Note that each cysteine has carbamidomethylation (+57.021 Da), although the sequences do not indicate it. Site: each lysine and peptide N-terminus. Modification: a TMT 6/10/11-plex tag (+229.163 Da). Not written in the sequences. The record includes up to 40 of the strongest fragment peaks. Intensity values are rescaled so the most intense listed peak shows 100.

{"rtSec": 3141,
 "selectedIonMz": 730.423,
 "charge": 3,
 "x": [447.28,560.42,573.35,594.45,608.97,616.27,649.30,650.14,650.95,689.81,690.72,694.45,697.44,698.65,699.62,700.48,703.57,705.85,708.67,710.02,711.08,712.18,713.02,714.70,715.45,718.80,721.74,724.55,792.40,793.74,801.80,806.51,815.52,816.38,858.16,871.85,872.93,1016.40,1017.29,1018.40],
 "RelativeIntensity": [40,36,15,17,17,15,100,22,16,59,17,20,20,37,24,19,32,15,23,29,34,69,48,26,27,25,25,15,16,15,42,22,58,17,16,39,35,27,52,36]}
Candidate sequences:
- KQPGSSTSSSSHLAK	99%
Modifications: only the fixed ones | Explained intensity: 32% | Cleavages seen: 8 of 14 | Taxon: Homo sapiens | Measured neutral mass: 2188.247 Da
Fragment ions:
447.28 → y2
560.42 → y3
697.44 → y4
689.81 → y12²⁺
801.80 → y14²⁺
715.45 → b2
616.27 → b8²⁺
703.57 → b10²⁺
815.52 → b12²⁺
694.45 → b10-H2O²⁺
806.51 → b12-H2O²⁺
724.55 → p-H2O³⁺

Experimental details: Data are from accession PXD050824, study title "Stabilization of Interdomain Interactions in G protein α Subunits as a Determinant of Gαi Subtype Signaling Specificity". Organism: Homo sapiens. Peptides were generated by digestion with trypsin. Fragment spectra were generated by CID and measured on Orbitrap Fusion. Fragment m/z values are accurate only to about 0.5.